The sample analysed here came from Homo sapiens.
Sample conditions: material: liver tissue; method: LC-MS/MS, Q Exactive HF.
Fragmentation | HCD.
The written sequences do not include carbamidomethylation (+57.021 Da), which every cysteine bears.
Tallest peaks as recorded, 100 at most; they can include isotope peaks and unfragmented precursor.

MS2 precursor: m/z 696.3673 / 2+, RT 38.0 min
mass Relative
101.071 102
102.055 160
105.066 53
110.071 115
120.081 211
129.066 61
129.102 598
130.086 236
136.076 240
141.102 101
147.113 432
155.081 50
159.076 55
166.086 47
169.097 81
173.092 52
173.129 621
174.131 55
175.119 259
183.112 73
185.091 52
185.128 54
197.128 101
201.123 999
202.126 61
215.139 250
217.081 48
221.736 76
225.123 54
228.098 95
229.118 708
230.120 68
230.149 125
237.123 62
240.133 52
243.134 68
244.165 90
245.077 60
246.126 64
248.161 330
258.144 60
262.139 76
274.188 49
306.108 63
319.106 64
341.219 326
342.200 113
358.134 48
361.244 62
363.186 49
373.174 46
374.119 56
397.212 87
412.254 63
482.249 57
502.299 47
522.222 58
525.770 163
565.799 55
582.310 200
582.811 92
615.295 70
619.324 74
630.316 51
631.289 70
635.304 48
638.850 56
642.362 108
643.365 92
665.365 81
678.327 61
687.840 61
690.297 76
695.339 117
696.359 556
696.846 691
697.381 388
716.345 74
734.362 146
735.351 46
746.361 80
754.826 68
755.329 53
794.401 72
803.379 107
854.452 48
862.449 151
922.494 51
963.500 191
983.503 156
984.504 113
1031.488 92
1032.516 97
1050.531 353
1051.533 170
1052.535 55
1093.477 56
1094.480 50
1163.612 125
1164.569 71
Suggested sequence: DLLSTKDEEITK
Est. probability: 99%
Calculated mass: 1390.7191 Da | Precursor mass error: +0.7 ppm | Matched intensity: 48% | Cleavages seen: 10 of 11 | From protein: 17-beta-hydroxysteroid dehydrogenase 13 (HSD17B13, Q7Z5P4) | Protein positions: 128-139 | Organism: Homo sapiens | Precursor neutral mass: 1390.720 Da
Peaks accounted for:
102.055,imm(E)
129.102,y1-H2O
130.086,y1-NH3
147.113,y1
197.128,int IT-H2O
201.123,a2
202.126,a2 13C
215.139,int IT
217.081,int DE-CO
225.123,int EI-H2O
229.118,b2
230.120,b2 13C
230.149,y2-H2O
243.134,int EI
245.077,int DE
248.161,y2
342.200,b3
361.244,y3
373.174,int KDE
374.119,int DEE
482.249,y8^2+
525.770,y9^2+
582.310,y10^2+
582.811,y10^2+ 13C
619.324,y5
638.850,y11^2+
716.345,y6-H2O
734.362,y6
862.449,y7
963.500,y8
1031.488,b9
1032.516,y9-H2O
1050.531,y9
1051.533,y9 13C
1052.535,y9 13C2
1163.612,y10